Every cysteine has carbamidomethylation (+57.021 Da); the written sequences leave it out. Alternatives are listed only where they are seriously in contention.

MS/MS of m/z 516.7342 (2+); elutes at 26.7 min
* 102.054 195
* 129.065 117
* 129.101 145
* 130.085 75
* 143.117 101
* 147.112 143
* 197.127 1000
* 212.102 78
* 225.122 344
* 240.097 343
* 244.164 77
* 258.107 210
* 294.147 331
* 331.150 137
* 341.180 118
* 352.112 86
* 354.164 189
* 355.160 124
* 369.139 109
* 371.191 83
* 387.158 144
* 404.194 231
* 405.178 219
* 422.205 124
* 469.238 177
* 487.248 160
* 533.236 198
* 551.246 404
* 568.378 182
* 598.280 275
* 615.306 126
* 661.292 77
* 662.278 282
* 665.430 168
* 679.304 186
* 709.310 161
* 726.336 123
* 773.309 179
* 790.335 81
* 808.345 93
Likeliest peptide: [Gln->pyro-Glu]-QLEQEQM[Oxidation]K (confidence 70%); [Gln->pyro-Glu]-QIEQEQM[Oxidation]K (confidence 25%)
These differ only by I and L, which have the same mass.
Observed mass: 1031.454 Da
Labelled peaks (first sequence):
* 102.054 195 "imm. E"
* 129.065 117 "unknown"
* 129.101 145 "y1-H2O"
* 130.085 75 "y1-NH3"
* 143.117 101 "unknown"
* 147.112 143 "y1"
* 197.127 1000 "a2"
* 212.102 78 "unknown"
* 225.122 344 "b2"
* 240.097 343 "internal-EQ-H2O"
* 244.164 77 "unknown"
* 258.107 210 "internal-EQ"
* 294.147 331 "y2"
* 331.150 137 "y5-H2O 2+"
* 341.180 118 "unknown"
* 352.112 86 "unknown"
* 354.164 189 "b3"
* 355.160 124 "unknown"
* 369.139 109 "unknown"
* 371.191 83 "internal-LEQ"
* 387.158 144 "unknown"
* 404.194 231 "y3-H2O"
* 405.178 219 "y3-NH3"
* 422.205 124 "y3"
* 469.238 177 "unknown"
* 487.248 160 "y4-CH4SO"
* 533.236 198 "y4-H2O"
* 551.246 404 "y4"
* 568.378 182 "unknown"
* 598.280 275 "unknown"
* 615.306 126 "y5-CH4SO"
* 661.292 77 "y5-H2O"
* 662.278 282 "y5-NH3"
* 665.430 168 "unknown"
* 679.304 186 "y5"
* 709.310 161 "unknown"
* 726.336 123 "unknown"
* 773.309 179 "unknown"
* 790.335 81 "y6-H2O"
* 808.345 93 "y6"

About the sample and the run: Proteins were subjected to digestion with trypsin. Spectra were acquired by HCD fragmentation; the instrument was Orbitrap Fusion Lumos.